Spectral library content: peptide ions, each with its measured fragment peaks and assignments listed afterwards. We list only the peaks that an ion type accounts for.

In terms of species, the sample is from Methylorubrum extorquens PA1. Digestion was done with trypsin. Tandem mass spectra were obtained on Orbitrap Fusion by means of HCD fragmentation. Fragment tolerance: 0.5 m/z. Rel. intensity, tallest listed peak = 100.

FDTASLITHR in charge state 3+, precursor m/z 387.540
120.19;100 (imm(F))
175.18;31 (y1)
235.12;11 (a2)
263.27;8 (b2)
312.16;9 (y2)
363.91;9 (y6++)
413.29;35 (y3)
414.26;13 (y3 M+1)
417.25;7 (b4-H2O)
526.32;24 (y4)
527.40;9 (y4 M+1)
639.50;5 (y5)
726.49;9 (y6)
P(correct): 99%

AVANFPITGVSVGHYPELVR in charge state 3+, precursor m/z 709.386
120.26;10 (imm(F))
143.16;29 (a2)
171.20;21 (b2)
485.28;11 (b5-H2O)
516.36;12 (y4)
578.84;19 (y10++ or b12++)
613.45;25 (y5)
614.35;12 (y5 M+1)
657.21;20 (y12++)
763.89;11 (y14++)
776.63;13 (y6)
812.58;100 (y15++)
814.41;10 (b8)
886.28;12 (y16++)
970.53;18 (y8)
1156.69;20 (y10 or b12)
P(correct): 99%